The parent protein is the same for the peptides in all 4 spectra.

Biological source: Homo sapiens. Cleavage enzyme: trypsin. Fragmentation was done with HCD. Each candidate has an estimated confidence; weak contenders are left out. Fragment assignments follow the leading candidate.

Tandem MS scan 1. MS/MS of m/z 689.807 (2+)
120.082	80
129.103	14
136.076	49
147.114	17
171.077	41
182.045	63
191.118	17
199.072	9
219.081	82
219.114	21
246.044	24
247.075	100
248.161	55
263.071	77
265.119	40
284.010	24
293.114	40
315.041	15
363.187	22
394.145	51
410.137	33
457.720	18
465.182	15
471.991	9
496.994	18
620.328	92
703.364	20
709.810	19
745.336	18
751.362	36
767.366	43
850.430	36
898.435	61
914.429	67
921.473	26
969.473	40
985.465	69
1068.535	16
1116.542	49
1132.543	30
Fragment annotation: 147.11 y1 +K; 248.16 y2 +T; 363.19 y3 +D; 620.33 y6 +GSL; 767.37 y7 +M[Oxidation]; 914.43 y8 +F; 457.72 y8^2; 985.47 y9 +A; 1132.54 y10 +F; 247.08 b2 +DM; 394.15 b3 +F; 465.18 b4 +A; 129.10 y1-H2O; 703.36 y7-CH4SO; 850.43 y8-CH4SO; 921.47 y9-CH4SO; 1068.54 y10-CH4SO; 219.08 a2; 191.12 internal-FA-CO; 219.11 internal-FA; 120.08 immonium F
Candidate sequences:
1. DMFAFM[Oxidation]GSLDTK | 85%
2. DM[Oxidation]FAFMGSLDTK | 10%
The peaks do not settle the modification site.

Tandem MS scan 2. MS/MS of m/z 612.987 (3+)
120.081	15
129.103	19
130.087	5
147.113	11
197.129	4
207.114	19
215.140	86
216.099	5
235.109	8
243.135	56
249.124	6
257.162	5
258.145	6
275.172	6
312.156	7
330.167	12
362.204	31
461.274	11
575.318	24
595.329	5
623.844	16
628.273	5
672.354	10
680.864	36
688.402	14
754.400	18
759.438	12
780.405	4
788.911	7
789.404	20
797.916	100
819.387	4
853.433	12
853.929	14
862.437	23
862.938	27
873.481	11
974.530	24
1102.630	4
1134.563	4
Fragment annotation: 147.11 y1 +K; 275.17 y2 +Q; 362.20 y3 +S; 461.27 y4 +V; 575.32 y5 +N; 688.40 y6 +L; 759.44 y7 +A; 873.48 y8 +N; 974.53 y9 +T; 1102.63 y10 +K; 595.33 y11^2 +S; 623.84 y12^2 +G; 680.86 y13^2 +N; 754.40 y14^2 +F; 797.92 y15^2 +S; 862.44 y16^2 +E; 243.14 b2 +LE; 330.17 b3 +S; 129.10 y1-H2O; 130.09 y1-NH3; 257.16 y2-H2O; 258.15 y2-NH3; 672.35 y13-NH3^2; 788.91 y15-H2O^2; 789.40 y15-NH3^2; 853.43 y16-H2O^2; 853.93 y16-NH3^2; 312.16 b3-H2O; 215.14 a2; 207.11 internal-SF-CO; 216.10 internal-TN; 235.11 internal-SF; 120.08 immonium F; 862.94 y16^2 M+1
Candidate sequences:
1. LESFNGSKTNALNVSQK | 99%

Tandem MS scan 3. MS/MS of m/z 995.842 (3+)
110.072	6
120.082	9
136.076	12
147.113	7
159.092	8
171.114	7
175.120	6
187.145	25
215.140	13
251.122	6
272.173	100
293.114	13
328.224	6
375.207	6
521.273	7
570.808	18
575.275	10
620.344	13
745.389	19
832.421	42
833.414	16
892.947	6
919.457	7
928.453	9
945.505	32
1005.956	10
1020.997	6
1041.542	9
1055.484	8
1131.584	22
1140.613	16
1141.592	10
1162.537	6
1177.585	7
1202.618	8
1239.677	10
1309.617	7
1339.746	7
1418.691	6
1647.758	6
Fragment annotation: 175.12 y1 +R; 272.17 y2 +P; 575.28 y5 +TSD; 745.39 y7 +GL; 832.42 y8 +S; 945.51 y9 +L; 1131.58 y10 +W; 1202.62 y11 +A; 1418.69 y13 +DT; 1647.76 y15 +ND; 928.45 b8; 1041.54 b9 +L; 521.27 b9^2; 1140.61 b10 +V; 570.81 b10^2; 1239.68 b11 +V; 620.34 b11^2; 1021.00 b18^2; 833.41 b15-NH3^2; 919.46 b17-NH3^2; 171.11 internal-GL; 187.15 internal-LT-CO; 215.14 internal-LT; 110.07 immonium H; 120.08 immonium F; 159.09 immonium W
Candidate sequences:
1. IDKSHEFALVVVNDDTAWLSGLTSDPR | 99%

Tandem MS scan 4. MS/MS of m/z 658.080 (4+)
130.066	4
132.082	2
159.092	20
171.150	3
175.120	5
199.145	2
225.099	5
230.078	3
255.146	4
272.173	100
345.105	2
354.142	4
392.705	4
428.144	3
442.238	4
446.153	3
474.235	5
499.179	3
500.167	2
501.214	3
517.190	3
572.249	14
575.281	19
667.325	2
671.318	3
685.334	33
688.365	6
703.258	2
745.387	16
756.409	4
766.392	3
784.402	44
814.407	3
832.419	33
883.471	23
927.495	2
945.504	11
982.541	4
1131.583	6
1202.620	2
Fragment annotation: 175.12 y1 +R; 272.17 y2 +P; 474.24 y4 +SD; 575.28 y5 +T; 688.37 y6 +L; 745.39 y7 +G; 832.42 y8 +S; 945.50 y9 +L; 1131.58 y10 +W; 1202.62 y11 +A; 225.10 b2 +SH; 354.14 b3 +E; 501.21 b4 +F; 572.25 b5 +A; 685.33 b6 +L; 784.40 b7 +V; 392.71 b7^2; 883.47 b8 +V; 442.24 b8^2; 982.54 b9 +V; 255.15 y2-NH3; 814.41 y8-H2O; 927.50 y9-H2O; 667.33 b6-H2O; 766.39 b7-H2O; 756.41 a7; 171.15 internal-VV-CO; 199.15 internal-VV; 230.08 internal-ND; 345.11 internal-NDD; 446.15 internal-NDDT; 159.09 immonium W
Candidate sequences:
1. SHEFALVVVNDDTAWLSGLTSDPR | 99%

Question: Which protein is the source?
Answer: BRISC and BRCA1-A complex member 1 (BABAM1, Q9NWV8).

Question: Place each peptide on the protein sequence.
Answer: LESFNGSKTNALNVSQK (110-126), IDKSHEFALVVVNDDTAWLSGLTSDPR (138-164), SHEFALVVVNDDTAWLSGLTSDPR (141-164), DMFAFMGSLDTK (263-274).

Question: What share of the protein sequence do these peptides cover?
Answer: 17% (56 of 329 residues).